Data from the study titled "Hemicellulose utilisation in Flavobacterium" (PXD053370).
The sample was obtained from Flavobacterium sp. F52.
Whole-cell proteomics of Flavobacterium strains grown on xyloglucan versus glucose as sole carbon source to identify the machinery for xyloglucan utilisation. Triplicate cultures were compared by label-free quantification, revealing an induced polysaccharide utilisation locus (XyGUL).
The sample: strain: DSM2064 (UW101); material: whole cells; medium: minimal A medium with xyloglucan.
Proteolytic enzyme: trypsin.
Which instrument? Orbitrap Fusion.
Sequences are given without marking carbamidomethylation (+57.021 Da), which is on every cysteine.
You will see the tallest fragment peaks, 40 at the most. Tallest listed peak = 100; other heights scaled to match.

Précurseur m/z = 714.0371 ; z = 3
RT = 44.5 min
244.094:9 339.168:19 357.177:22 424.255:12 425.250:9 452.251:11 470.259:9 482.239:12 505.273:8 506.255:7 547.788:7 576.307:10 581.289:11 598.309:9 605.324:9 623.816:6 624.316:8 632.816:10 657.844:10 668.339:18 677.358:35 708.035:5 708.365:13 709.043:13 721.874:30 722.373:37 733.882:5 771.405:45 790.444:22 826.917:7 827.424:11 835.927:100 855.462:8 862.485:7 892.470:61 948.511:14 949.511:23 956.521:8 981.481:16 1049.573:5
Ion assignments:
mz,ion
506.255,y4
605.324,y5
855.462,y7
956.521,y8
657.844,y11^2
721.874,y12^2
771.405,y13^2
835.927,y14^2
892.470,y15^2
244.094,b2
357.177,b3
470.259,b4
826.917,y14-H2O^2
339.168,b3-H2O
452.251,b4-H2O
581.289,b5-H2O
708.035,precursor-H2O^3
708.365,precursor-NH3^3
722.373,y12^2 M+1
827.424,y14-H2O^2 M+1
Ranking:
  ENLIEVQNMITHLVTETR, confident
Modifications: none
Chemical formula: C91H154N26O31S
Calculated monoisotopic mass: 2139.0994 Da
Mass error: -4.6 ppm
Cleavages seen: 10 of 17